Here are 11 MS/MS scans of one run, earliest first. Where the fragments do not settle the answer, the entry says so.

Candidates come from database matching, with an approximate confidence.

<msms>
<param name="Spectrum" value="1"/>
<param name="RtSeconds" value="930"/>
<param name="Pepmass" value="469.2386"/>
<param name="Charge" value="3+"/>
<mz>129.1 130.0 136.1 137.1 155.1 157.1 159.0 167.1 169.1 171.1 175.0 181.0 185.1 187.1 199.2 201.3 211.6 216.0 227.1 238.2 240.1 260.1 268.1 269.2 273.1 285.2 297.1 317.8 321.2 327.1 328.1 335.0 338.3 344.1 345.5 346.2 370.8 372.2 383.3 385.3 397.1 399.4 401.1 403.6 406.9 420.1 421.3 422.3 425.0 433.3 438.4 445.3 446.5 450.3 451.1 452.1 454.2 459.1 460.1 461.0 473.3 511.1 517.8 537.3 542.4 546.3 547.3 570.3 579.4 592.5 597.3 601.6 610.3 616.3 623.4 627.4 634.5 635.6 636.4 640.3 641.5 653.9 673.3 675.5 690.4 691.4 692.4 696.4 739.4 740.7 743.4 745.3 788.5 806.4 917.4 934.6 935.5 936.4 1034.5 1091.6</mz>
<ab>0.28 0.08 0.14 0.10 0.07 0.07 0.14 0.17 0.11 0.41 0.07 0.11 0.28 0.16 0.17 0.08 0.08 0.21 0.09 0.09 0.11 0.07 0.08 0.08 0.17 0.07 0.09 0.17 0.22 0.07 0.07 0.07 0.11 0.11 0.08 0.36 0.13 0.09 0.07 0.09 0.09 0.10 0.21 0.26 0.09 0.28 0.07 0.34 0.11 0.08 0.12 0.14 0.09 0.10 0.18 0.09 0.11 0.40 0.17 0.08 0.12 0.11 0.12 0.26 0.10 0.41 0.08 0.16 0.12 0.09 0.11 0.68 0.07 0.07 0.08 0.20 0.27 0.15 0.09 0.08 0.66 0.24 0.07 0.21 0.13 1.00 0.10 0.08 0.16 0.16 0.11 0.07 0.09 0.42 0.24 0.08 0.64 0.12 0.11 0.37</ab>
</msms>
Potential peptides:
1. VSQGVEDGPDTK[Label:13C(6)15N(2)]R[Label:13C(6)15N(4)] (99%)
Modifications: a heavy SILAC label on K12 and a heavy SILAC label on R13; Formula: C44[13C]12H94N12[15N]6O23; Monoisotopic mass: 1404.6964 Da; Precursor error: -1.7 ppm; Explained intensity: 36%; Observed mass: 1404.694 Da; Residues the ladder does not order: none
Annotation: 691.4 is y6, 935.5 is y8, 806.4 is y7, 546.3 is y10++, 1091.6 is y10, 346.2 is y6++, 422.3 is y3, 185.1 is y1, 634.5 is y5, 537.3 is y4, 653.9 is y12++, 321.2 is y2, 187.1 is b2, 635.6 is y5 13C, 517.8 is y9++, 936.4 is y8 13C, 1034.5 is y9, 169.1 is b2-H2O, 454.2 is b5-NH3, 692.4 is y6 13C, 372.2 is b4, 610.3 is y11++, 673.3 is y6-H2O

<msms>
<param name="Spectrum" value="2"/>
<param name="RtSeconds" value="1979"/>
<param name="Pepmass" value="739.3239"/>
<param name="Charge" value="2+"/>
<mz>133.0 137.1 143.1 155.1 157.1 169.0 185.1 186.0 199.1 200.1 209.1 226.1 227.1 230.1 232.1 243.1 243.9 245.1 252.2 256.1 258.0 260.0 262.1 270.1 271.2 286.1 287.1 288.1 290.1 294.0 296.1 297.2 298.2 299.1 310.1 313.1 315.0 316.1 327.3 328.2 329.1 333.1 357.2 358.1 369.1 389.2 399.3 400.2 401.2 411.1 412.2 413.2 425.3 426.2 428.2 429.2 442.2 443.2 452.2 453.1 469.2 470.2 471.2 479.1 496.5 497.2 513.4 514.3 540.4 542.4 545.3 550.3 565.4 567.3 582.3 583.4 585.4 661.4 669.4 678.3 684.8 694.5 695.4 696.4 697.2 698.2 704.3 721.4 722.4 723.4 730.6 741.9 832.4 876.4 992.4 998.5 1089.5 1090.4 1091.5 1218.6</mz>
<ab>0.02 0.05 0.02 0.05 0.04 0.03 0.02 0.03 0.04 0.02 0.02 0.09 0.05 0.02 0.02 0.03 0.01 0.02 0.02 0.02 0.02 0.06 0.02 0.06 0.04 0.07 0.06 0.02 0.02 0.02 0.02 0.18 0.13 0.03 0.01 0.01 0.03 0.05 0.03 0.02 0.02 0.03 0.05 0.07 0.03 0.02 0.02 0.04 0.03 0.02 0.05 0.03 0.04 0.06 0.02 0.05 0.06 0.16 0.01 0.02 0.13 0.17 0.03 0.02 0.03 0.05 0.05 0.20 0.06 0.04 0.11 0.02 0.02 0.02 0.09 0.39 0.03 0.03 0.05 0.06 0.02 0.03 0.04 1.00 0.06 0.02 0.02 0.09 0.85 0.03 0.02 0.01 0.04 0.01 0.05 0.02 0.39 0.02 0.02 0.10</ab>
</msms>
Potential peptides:
1. VC[Carbamidomethyl]EPC[Carbamidomethyl]YEQLNR[Label:13C(6)15N(4)] (90%)
Modifications: carbamidomethylation on C2, carbamidomethylation on C5 and a heavy SILAC label on R11; Formula: C54[13C]6H94N14[15N]4O21S2; Monoisotopic mass: 1476.6365 Da; Precursor error: -2.2 ppm; Explained intensity: 16%; Observed mass: 1476.633 Da; Residues the ladder does not order: V1-C2, L9-R11
Annotation: 1089.5 is y8, 469.2 is b4-NH3, 545.3 is y8++, 1218.6 is y9, 260.0 is b2, 540.4 is y4, 992.4 is y7, 412.2 is y3, 669.4 is y5, 832.4 is y6, 1090.4 is y8 13C, 232.1 is a2, 389.2 is b3

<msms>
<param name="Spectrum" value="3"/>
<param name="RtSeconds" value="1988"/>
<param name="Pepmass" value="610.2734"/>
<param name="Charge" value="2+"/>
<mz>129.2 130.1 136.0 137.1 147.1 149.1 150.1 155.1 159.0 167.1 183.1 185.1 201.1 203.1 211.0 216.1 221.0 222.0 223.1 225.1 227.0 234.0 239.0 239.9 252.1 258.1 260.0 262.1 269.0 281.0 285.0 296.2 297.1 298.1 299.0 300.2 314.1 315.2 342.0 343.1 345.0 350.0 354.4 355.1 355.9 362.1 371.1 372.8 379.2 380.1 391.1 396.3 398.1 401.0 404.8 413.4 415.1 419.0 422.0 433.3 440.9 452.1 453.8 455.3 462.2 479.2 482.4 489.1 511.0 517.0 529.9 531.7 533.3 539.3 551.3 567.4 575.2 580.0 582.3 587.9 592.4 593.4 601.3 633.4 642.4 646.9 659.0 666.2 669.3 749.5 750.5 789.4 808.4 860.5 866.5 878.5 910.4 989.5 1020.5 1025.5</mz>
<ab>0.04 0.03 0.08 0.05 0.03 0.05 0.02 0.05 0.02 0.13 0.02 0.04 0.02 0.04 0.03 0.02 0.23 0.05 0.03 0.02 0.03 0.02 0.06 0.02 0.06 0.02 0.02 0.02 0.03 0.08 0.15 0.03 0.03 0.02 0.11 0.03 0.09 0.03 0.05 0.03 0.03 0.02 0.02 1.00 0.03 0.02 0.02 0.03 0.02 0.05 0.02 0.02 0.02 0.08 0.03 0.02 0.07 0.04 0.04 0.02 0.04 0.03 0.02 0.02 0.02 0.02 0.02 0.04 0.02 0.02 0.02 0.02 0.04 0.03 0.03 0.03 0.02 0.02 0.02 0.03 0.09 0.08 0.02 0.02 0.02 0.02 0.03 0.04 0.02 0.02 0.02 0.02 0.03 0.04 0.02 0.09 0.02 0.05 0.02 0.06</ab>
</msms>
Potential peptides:
1. [Carbamidomethyl]-HFVLDEC[Carbamidomethyl]DK (35%)
2. H[Carbamidomethyl]FVLDEC[Carbamidomethyl]DK (5%)
Localization is not certain.
Observed mass: 1218.532 Da
Annotation, assuming the first: 167.1 is a1, 878.5 is y7, 314.1 is a2, 1025.5 is y8, 533.3 is y4-H2O, 129.2 is y1-H2O, 860.5 is y7-H2O, 666.2 is y5, 147.1 is y1, 669.3 is b5, 262.1 is y2, 413.4 is a3

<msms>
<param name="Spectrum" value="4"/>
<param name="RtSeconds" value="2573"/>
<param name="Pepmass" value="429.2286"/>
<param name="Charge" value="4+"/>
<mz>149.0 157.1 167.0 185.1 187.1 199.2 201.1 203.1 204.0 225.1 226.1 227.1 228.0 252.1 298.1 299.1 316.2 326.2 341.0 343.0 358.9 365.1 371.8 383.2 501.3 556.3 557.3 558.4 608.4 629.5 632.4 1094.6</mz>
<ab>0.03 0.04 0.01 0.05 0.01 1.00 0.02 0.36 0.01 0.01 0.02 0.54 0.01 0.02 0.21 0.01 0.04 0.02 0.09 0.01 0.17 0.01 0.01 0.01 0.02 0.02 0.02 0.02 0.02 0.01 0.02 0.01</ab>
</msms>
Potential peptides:
1. GVIVDK[Label:13C(6)15N(2)]DFSHPQMPK[Label:13C(6)15N(2)] (75%)
Observed mass: 1712.885 Da
Annotation: 341.0 is a4, 185.1 is b4++, 157.1 is b2, 608.4 is y5, 1094.6 is y9

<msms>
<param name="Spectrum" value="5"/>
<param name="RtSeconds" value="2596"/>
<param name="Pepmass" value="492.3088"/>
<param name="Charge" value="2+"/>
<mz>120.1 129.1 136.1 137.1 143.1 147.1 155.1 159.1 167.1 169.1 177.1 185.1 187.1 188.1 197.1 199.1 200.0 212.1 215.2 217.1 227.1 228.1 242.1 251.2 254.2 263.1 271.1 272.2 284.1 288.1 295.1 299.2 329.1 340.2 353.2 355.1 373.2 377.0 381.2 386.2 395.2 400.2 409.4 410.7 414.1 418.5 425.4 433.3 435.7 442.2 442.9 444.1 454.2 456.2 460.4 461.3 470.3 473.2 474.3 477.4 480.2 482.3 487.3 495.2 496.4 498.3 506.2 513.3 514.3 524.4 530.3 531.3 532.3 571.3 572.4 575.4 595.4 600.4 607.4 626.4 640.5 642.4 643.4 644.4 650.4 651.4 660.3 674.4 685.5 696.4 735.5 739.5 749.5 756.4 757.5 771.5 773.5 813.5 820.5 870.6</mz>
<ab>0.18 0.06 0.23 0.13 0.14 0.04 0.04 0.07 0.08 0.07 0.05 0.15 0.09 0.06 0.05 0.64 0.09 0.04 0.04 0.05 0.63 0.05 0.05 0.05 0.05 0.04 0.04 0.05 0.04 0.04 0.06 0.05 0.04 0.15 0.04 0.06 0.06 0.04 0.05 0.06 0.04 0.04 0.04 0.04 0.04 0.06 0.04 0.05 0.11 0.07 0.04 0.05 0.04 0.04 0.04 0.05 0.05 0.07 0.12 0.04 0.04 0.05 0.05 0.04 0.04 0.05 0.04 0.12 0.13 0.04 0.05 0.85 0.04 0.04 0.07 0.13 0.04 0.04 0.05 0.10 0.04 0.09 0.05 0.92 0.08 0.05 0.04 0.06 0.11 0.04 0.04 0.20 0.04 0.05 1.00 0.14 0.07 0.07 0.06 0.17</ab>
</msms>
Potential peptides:
1. LLIIGTTSR[Label:13C(6)15N(4)] (99%)
Modifications: a heavy SILAC label on R9; Formula: C37[13C]6H80N8[15N]4O13; Monoisotopic mass: 982.6050 Da; Precursor error: -2.0 ppm; Explained intensity: 54%; Observed mass: 982.603 Da; Residues the ladder does not order: none
Annotation: 757.5 is y7, 644.4 is y6, 531.3 is y5, 199.1 is a2, 227.1 is b2, 739.5 is y7-H2O, 870.6 is y8, 185.1 is y1, 340.2 is b3, 514.3 is y5-NH3, 513.3 is y5-H2O, 474.3 is y4, 435.7 is y8++, 626.4 is y6-H2O, 167.1 is y1-H2O, 373.2 is y3, 254.2 is y2-H2O, 272.2 is y2, 456.2 is y4-H2O, 532.3 is y5 13C

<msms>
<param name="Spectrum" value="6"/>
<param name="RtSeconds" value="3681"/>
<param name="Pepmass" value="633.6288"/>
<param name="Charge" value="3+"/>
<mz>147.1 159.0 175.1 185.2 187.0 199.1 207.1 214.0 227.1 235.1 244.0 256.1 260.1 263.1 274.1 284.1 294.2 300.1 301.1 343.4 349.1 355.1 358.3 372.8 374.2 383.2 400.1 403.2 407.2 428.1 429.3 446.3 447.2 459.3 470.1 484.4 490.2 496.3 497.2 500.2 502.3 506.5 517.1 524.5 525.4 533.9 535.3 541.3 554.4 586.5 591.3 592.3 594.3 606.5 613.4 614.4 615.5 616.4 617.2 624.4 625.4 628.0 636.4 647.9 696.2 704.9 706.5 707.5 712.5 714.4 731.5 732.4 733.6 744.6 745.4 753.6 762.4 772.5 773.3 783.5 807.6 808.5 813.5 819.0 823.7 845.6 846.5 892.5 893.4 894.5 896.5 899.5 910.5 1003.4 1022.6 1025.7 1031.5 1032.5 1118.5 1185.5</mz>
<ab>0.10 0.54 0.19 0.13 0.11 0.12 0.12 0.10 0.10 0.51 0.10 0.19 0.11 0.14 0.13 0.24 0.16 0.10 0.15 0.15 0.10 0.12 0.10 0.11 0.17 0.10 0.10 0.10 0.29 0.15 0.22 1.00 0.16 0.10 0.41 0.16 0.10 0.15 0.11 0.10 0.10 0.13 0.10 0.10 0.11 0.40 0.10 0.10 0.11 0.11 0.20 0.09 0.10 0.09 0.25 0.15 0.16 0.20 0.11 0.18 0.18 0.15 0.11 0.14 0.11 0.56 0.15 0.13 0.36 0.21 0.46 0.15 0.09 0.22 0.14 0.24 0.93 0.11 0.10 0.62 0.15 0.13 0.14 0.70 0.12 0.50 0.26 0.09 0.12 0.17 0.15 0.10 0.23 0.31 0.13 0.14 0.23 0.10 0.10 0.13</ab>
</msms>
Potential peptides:
1. HSMNPFC[Carbamidomethyl]EIAVEEAVR[Label:13C(6)15N(4)] (99%)
Modifications: carbamidomethylation on C7 and a heavy SILAC label on R16; Formula: C74[13C]6H125N19[15N]4O26S2; Monoisotopic mass: 1897.8690 Da; Precursor error: -2.3 ppm; Explained intensity: 20%; Observed mass: 1897.865 Da; Residues the ladder does not order: H1-M3, P5-F6, A14-V15
Annotation: 783.5 is y7, 470.1 is b4, 712.5 is y6, 1003.4 is b8, 613.4 is y5, 284.1 is y2 or b5++, 714.4 is b6, 484.4 is y4, 896.5 is y8, 628.0 is precursor-H2O+++, 1025.7 is y9, 185.2 is y1, 1185.5 is y10, 355.1 is y3, 207.1 is b2-H2O, 772.5 is y13++, 502.3 is b8++, 594.3 is b10++

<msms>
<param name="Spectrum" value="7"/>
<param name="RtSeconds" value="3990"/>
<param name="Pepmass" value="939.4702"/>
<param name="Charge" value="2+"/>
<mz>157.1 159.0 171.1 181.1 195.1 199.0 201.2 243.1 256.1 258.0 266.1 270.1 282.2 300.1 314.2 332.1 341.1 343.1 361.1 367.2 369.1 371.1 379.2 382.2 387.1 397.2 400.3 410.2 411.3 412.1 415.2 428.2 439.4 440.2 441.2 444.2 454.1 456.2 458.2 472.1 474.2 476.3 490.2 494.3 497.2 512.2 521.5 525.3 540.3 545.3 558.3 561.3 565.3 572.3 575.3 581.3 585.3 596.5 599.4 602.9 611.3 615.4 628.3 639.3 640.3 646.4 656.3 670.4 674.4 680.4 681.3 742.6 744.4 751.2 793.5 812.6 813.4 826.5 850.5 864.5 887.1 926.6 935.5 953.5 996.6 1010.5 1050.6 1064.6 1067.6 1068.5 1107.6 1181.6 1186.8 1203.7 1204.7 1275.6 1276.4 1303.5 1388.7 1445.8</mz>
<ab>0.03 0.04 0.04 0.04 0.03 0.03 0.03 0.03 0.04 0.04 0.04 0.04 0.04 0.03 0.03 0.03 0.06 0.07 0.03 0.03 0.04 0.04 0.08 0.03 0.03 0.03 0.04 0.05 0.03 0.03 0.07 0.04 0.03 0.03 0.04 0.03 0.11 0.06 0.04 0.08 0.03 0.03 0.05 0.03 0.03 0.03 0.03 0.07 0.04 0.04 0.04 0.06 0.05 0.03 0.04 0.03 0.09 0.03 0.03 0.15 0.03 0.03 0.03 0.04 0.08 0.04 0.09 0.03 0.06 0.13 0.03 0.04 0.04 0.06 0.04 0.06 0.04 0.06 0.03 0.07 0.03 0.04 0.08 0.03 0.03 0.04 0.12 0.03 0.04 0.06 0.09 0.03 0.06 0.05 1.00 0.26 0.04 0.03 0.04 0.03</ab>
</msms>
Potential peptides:
1. ESDTGLAPPALWDLAADK[Label:13C(6)15N(2)] (99%)
Modifications: a heavy SILAC label on K18; Formula: C77[13C]6H128N18[15N]2O29; Monoisotopic mass: 1876.9298 Da; Precursor error: -2.1 ppm; Explained intensity: 45%; Observed mass: 1876.926 Da; Residues the ladder does not order: E1-D3, A10-L11, L14-A15, D17-K18
Annotation: 1204.7 is y11, 1275.6 is y12, 602.9 is y11++, 1107.6 is y10, 656.3 is b7-H2O, 585.3 is b6-H2O, 472.1 is b5-H2O, 640.3 is y6, 415.2 is b4-H2O, 525.3 is y5, 674.4 is b7, 826.5 is y7, 341.1 is y3, 490.2 is b5, 159.0 is imm(W), 1010.5 is y9, 646.4 is a7, 1388.7 is y13, 270.1 is y2, 575.3 is a6, 332.1 is b3, 199.0 is b2-H2O, 1445.8 is y14, 314.2 is b3-H2O, 850.5 is b9-H2O

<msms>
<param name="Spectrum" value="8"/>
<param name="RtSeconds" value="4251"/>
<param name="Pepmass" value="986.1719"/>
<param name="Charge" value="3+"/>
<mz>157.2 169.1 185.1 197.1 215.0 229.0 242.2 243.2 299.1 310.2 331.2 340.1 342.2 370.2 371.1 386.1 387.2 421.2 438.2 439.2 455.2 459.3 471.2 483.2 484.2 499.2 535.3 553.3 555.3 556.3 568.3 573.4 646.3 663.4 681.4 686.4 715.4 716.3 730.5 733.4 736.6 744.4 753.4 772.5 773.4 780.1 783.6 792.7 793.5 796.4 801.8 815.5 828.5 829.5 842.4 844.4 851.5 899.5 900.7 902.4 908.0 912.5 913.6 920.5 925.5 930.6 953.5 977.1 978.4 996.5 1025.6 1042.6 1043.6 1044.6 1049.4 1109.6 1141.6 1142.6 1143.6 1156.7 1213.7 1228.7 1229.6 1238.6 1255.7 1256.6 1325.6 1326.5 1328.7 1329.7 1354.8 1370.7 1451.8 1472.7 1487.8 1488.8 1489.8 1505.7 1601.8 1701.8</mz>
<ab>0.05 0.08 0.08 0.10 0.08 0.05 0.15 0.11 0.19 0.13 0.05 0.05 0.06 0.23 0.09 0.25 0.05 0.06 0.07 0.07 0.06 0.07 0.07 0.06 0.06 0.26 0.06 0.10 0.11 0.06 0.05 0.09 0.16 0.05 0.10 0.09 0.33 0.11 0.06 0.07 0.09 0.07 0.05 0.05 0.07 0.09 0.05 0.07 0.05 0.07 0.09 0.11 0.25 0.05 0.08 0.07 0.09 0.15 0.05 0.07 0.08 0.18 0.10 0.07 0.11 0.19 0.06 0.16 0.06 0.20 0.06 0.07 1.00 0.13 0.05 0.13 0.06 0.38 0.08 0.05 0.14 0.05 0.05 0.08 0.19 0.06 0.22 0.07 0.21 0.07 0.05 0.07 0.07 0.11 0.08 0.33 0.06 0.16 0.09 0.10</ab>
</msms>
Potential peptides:
1. ELLTEFGYK[Label:13C(6)15N(2)]GEETPVIVGSALC[Carbamidomethyl]ALEGR[Label:13C(6)15N(4)] (99%)
Modifications: a heavy SILAC label on K9, carbamidomethylation on C22 and a heavy SILAC label on R27; Formula: C118[13C]12H208N26[15N]6O43S; Monoisotopic mass: 2955.5018 Da; Precursor error: -2.7 ppm; Explained intensity: 41%; Observed mass: 2955.494 Da; Residues the ladder does not order: E1-F6, G7-Y8, K9-T13, G18-S19, A23-E25
Annotation: 1043.6 is y10, 1142.6 is y11, 715.4 is y6, 828.5 is y7, 1255.7 is y12, 1505.7 is b13, 977.1 is b18-H2O++, 242.2 is y2, 899.5 is y8, 1044.6 is y10 13C, 925.5 is a8 or y18-H2O++, 716.3 is y6 13C, 555.3 is y5, 1701.8 is b15, 851.5 is b15++, 801.8 is b14++, 185.1 is y1, 842.4 is b15-H2O++, 1487.8 is b13-H2O, 1143.6 is y11 13C, 908.0 is b16++, 733.4 is b6, 1451.8 is y14, 744.4 is b13-H2O++, 1025.6 is y10-H2O, 1256.6 is y12 13C, 953.5 is b8, 753.4 is b13++, 1354.8 is y13, 900.7 is y8 13C, 568.3 is b5-H2O, 829.5 is y7 13C

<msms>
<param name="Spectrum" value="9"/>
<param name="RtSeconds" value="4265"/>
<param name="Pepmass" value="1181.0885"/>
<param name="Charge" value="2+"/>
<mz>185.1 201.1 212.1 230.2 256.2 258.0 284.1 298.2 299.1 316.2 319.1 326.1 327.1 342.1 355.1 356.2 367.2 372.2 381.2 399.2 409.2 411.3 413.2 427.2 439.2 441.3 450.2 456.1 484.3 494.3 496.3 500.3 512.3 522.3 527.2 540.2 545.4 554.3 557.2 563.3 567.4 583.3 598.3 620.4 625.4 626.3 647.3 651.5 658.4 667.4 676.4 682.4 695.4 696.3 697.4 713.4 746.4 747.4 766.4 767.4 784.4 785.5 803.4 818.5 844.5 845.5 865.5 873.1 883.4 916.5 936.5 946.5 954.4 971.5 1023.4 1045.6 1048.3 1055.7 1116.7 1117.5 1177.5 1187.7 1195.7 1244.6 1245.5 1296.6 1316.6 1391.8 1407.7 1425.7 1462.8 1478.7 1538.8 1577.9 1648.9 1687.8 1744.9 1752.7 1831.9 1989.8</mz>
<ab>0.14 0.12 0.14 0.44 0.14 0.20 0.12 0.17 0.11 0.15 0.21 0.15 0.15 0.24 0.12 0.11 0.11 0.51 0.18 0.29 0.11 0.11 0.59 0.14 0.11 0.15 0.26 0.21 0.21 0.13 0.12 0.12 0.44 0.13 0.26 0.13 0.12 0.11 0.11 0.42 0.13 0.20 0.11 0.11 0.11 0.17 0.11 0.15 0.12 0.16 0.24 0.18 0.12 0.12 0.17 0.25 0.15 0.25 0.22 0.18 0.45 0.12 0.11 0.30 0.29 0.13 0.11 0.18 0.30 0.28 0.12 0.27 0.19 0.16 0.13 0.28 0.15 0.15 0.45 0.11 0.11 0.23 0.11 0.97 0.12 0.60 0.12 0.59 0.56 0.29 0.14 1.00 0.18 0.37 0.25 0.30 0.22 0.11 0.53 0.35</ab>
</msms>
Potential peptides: not identified
Observed mass: 2360.162 Da

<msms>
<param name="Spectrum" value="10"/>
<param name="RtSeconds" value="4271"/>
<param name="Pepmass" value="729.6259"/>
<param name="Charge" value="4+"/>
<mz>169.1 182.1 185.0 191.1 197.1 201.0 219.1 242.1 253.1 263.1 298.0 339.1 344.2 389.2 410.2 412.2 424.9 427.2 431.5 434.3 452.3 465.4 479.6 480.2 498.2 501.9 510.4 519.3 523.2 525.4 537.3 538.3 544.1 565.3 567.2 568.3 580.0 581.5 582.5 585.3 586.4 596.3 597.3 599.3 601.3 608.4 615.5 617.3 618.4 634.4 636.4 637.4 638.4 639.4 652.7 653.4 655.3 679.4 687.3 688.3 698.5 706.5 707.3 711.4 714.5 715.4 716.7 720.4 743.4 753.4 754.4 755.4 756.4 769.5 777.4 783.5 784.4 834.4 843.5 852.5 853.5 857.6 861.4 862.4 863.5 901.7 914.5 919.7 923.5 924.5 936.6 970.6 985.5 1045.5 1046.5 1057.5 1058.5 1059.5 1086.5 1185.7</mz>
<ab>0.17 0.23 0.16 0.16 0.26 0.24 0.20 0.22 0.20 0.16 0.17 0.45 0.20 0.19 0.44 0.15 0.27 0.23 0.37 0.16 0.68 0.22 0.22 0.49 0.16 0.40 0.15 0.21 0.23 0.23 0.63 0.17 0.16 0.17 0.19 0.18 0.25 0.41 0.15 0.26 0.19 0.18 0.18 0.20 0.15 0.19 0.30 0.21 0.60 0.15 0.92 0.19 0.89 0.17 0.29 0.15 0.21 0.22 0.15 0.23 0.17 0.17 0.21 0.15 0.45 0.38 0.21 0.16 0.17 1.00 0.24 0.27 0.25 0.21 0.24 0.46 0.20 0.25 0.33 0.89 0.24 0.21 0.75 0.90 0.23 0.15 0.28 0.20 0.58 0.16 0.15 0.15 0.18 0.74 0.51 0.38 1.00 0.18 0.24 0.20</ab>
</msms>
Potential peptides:
1. HLLPTSGAAATAAAAAAAAAAVTAASTSYYGR[Label:13C(6)15N(4)] (99%)
Modifications: a heavy SILAC label on R32; Formula: C120[13C]6H201N33[15N]4O42; Monoisotopic mass: 2914.4813 Da; Precursor error: -2.3 ppm; Explained intensity: 10%; Observed mass: 2914.474 Da; Residues the ladder does not order: H1-G7, A10-A14, S26-T27, S28-Y30
Annotation: 843.5 is y7, 914.5 is y8, 424.9 is b9++, 777.4 is b8, 1086.5 is y10, 688.3 is b16++ or b7-H2O, 242.1 is y2, 655.3 is y5, 617.3 is b14++, 1185.7 is y11, 389.2 is b8++, 985.5 is y9, 706.5 is b7, 185.0 is y1

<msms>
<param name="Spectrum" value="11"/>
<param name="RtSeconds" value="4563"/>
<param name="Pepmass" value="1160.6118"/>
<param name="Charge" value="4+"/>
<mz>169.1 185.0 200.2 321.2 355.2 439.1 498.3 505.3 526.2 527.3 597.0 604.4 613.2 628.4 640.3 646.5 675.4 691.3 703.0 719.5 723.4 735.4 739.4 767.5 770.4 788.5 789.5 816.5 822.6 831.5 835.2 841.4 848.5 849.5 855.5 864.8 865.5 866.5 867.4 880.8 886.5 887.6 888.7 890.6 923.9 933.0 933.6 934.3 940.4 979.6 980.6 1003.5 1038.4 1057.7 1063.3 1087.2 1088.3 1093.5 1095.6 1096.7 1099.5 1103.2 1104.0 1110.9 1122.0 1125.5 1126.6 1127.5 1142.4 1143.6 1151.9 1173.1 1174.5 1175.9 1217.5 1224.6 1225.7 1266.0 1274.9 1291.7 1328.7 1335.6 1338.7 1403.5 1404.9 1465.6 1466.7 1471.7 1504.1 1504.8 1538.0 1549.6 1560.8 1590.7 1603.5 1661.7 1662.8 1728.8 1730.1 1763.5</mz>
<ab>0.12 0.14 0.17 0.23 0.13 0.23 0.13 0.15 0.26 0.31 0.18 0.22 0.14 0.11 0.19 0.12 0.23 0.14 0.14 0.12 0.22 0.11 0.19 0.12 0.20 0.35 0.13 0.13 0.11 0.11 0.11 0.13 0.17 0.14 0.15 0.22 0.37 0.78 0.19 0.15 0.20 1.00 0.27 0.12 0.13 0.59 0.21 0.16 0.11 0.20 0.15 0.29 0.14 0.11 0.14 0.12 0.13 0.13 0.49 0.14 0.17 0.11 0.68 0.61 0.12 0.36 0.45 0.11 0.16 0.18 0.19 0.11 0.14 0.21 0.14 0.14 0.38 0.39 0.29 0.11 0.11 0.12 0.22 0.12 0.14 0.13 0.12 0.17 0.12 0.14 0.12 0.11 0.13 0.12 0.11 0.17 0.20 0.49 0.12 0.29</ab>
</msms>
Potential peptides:
1. NIPPYFVALVPQEEELDDQK[Label:13C(6)15N(2)]IQVTPPGFQLVFLPFADDK[Label:13C(6)15N(2)]R[Label:13C(6)15N(4)] (90%)
Modifications: a heavy SILAC label on K20, a heavy SILAC label on K39 and a heavy SILAC label on R40; Formula: C198[13C]18H326N42[15N]8O62; Monoisotopic mass: 4638.4260 Da; Precursor error: -1.7 ppm; Explained intensity: 21%; Observed mass: 4638.418 Da; Residues the ladder does not order: N1-I2, P3-V7, A8-V10, P11-T24, P25-Q29, P34-D38
Annotation: 866.5 is y7, 933.0 is y16++, 1126.6 is y9, 1225.7 is y10, 1763.5 is y30++, 321.2 is y2, 1338.7 is y11, 979.6 is y8, 867.4 is y7 13C, 200.2 is a2, 1471.7 is y38+++, 980.6 is y8 13C, 185.0 is y1, 1504.8 is b27-H2O++, 831.5 is b7, 1127.5 is y9 13C, 1328.7 is b23-H2O++

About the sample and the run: Sample: Homo sapiens. Digest: trypsin. MS/MS on Orbitrap Ascend, fragmentation by HCD. Expect fragment mass errors of up to 0.5 m/z.